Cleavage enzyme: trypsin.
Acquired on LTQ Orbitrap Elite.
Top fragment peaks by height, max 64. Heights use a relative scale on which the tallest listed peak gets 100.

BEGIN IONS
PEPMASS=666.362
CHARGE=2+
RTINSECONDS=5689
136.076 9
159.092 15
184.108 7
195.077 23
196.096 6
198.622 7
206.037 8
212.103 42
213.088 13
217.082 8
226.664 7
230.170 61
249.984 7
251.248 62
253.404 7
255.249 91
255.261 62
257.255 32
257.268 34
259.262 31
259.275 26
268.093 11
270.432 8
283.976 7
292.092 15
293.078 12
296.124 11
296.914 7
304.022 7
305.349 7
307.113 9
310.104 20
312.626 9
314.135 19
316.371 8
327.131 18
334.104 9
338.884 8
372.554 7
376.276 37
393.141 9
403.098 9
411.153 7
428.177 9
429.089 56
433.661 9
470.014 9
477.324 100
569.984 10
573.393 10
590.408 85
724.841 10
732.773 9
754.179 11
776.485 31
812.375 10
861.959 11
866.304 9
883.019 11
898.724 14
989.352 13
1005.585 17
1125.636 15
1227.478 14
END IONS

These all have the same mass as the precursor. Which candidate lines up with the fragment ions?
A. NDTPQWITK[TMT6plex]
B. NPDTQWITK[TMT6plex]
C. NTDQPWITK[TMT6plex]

B. Compare the matched b and y ions: 5 for A, 8 for B and 4 for C.

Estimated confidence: confident
Peak annotations: 376.276: y1 | 477.324: y2 | 590.408: y3 | 776.485: y4 | 1005.585: y6 | 212.103: b2 | 327.131: b3 | 428.177: b4 | 195.077: b2-NH3 | 310.104: b3-NH3 | 411.153: b4-NH3 | 184.108: a2 | 296.124: int(PDT-H2O) | 314.135: int(PDT) | 159.092: immonium W | 230.170: cleaved tag